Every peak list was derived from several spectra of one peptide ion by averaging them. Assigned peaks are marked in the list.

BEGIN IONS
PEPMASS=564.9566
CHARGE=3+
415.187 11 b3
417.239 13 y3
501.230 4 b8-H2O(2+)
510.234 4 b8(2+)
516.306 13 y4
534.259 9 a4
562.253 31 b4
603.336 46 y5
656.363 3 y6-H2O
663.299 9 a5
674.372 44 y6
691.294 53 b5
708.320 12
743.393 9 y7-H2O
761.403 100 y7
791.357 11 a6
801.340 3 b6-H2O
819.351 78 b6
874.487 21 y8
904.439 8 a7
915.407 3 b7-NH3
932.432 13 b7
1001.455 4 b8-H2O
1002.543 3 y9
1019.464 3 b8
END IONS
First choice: REEFEQISASVLER, near certain, 99%
Mods: none
Molecular formula: C72H117N21O26
Calculated mass: 1691.8479 Da
Explained intensity: 98%

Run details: Sample: Zea mays. Ion dissociation was performed by CID.